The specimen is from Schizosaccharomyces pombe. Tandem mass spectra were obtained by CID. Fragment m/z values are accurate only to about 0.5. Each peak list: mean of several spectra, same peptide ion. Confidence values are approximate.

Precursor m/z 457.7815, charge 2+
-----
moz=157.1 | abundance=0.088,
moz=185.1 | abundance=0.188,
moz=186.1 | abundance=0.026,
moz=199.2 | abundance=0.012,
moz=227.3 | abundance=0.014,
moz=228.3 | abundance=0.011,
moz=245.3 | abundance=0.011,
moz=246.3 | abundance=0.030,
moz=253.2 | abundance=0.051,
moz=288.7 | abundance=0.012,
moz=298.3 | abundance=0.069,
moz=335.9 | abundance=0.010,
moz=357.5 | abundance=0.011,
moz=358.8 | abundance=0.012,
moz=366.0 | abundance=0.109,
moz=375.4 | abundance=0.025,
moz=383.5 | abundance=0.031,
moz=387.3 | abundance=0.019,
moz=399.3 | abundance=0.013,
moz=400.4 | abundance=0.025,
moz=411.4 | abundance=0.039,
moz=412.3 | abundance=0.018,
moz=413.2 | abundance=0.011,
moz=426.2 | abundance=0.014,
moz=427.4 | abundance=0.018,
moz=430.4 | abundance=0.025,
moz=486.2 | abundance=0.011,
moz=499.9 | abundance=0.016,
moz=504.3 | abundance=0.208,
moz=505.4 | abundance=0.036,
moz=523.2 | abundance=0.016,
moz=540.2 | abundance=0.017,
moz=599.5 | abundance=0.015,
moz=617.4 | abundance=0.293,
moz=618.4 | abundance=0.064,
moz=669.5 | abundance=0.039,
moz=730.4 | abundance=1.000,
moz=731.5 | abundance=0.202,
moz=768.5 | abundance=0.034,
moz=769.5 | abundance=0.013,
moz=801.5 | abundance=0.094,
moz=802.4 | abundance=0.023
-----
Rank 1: LALLEEVK, 99%
PTMs: none
Chemical formula: C42H75N9O13
Matched intensity: 86%
Bond coverage: 7 of 7
Organism: Schizosaccharomyces pombe
Stretches of unproven order: none
Fragment assignments: y2 +VK = 246.3 | y3 +E = 375.4 | y4 +E = 504.3 | y5 +L = 617.4 | y6 +L = 730.4 | y6^2 = 366.0 | y7 +A = 801.5 | b2 +LA = 185.1 | b3 +L = 298.3 | b4 +L = 411.4 | b6 +EE = 669.5 | b7 +V = 768.5 | a2 = 157.1 | y4 M+1 = 505.4 | y5 M+1 = 618.4 | y6 M+1 = 731.5 | b7 M+1 = 769.5 | y7 M+1 = 802.4